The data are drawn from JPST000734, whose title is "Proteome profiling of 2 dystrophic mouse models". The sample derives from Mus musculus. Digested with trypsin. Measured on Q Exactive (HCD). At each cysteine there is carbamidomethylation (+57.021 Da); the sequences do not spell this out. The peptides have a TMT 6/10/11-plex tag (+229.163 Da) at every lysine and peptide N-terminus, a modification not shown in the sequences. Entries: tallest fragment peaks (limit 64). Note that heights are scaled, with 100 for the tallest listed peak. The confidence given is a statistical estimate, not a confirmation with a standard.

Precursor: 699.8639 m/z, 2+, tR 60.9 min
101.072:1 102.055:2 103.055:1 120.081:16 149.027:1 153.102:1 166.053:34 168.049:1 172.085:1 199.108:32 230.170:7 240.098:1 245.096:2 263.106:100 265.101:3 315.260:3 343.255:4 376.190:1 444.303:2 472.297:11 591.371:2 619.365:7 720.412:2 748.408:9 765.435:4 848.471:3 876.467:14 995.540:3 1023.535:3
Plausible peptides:
#1 IEFEQFLPM[Oxidation], secure, 99%
Chemical formula: C63[13C]4H100N11[15N]O18S
Theoretical neutral mass: 1397.7104 Da
Error: +2.0 ppm
Explained intensity: 95%
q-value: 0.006
Source protein: Myosin light chain 1/3, skeletal muscle isoform (Myl1, P05977)
Residues: 102-110
Protein's organism: Mus musculus
Termini: one end was not made by the enzyme
Residues whose order the peaks leave open: none
Fragment assignments:
101.072,Imm-Q
102.055,Imm-E
120.081,Imm-F
166.053,y1
199.108,y2-CH4SO
230.170,whole tag
245.096,y2-H2O
263.106,y2
315.260,a1
343.255,b1
376.190,y3
444.303,a2
472.297,b2
591.371,a3
619.365,b3
720.412,a4
748.408,b4
848.471,a5
876.467,b5
995.540,a6
1023.535,b6